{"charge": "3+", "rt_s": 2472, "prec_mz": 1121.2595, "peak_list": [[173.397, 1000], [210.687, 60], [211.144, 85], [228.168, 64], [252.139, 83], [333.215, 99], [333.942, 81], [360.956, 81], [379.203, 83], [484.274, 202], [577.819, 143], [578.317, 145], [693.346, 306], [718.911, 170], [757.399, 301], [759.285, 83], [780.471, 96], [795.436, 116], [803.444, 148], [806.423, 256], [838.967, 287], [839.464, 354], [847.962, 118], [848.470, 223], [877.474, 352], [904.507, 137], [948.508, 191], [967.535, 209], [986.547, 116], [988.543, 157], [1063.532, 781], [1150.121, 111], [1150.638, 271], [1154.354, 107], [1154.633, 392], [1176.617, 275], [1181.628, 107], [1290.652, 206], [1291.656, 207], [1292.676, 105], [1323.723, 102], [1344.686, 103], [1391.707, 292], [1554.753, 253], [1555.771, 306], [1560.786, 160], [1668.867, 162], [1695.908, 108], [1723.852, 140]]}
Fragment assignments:
- 333.215: y3
- 578.317: y6
- 693.346: y7
- 806.423: y8
- 877.474: y9
- 948.508: y10
- 1063.532: y11
- 1176.617: y12
- 1290.652: y13
- 1391.707: y14
- 1554.753: y15
- 1291.656: y25++
- 780.471: b8
- 1154.633: b11
- 577.819: b11++
- 847.962: b17++
- 904.507: b18++
- 1150.121: b22++
- 803.444: b16-H2O++
- 838.967: b17-H2O++
- 839.464: b17-NH3++
- 848.470: b17++ M+1
Plausible peptides: {"LIARPAGTPNYPALSTAIYTNIN[Deamidated]AALN[Deamidated]GSTSVK": "highly likely, 90%"}
Modifications: deamidation on N23 and deamidation on N27
Chemical formula: C149H241N39O49
Precursor error: +0.0 ppm
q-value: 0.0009
Protein: Putative ABC transporter-binding protein (FEAC_27220, A0A0D8FQH5)
Position in protein: 395-427

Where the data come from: Sample from Ferrimicrobium acidiphilum DSM 19497. The sample: run type: fraction series; strain: DSM 19497; material: cells; fraction: basic reverse phase fraction 02. Cleaved with trypsin. These are HCD spectra acquired on Orbitrap Fusion.